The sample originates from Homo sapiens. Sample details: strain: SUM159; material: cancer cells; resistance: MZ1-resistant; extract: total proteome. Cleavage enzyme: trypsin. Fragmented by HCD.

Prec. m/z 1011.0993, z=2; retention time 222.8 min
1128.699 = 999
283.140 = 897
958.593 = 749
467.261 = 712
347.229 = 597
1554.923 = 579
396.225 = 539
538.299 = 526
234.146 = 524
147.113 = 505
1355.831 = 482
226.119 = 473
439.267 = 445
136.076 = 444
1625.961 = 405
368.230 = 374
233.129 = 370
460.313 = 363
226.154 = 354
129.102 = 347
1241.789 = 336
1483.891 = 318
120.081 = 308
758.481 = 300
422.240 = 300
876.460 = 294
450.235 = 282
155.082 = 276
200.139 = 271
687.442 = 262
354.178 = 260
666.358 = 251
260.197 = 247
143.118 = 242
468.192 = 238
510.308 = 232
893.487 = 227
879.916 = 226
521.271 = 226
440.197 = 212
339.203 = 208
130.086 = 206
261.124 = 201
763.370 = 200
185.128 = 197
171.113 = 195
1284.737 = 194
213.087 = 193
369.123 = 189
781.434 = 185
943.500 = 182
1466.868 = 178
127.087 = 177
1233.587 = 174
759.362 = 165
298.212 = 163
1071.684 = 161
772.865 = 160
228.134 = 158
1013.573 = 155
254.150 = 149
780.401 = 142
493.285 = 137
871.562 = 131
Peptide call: GPQLAAQNLGISLANLLLSK
Certainty: 90%
Not ruled out: nothing close
Theoretical neutral mass: 2020.1681 Da; Precursor mass error: +7.9 ppm; Intensity explained: 74%; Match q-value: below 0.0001; Observed mass: 2020.184 Da; Stretches of unproven order: G1-P2, N15-L16
Peak annotations: 147.113 y1, 234.146 y2, 347.229 y3, 460.313 y4, 687.442 y6, 758.481 y7, 871.562 y8, 958.593 y9, 1071.684 y10, 1128.699 y11, 1241.789 y12, 1355.831 y13, 1483.891 y14, 1554.923 y15, 1625.961 y16, 155.082 b2, 283.140 b3, 396.225 b4, 467.261 b5, 538.299 b6, 666.358 b7, 780.401 b8, 893.487 b9, 129.102 y1-H2O, 130.086 y1-NH3, 1466.868 y14-NH3, 450.235 b5-NH3, 521.271 b6-NH3, 763.370 b8-NH3, 876.460 b9-NH3, 127.087 a2, 368.230 a4, 439.267 a5, 510.308 a6, 143.118 int LG-CO, 171.113 int LG, 185.128 int LA, 200.139 int NL-CO, 226.119 int PQ, 228.134 int NL, 339.203 int PQL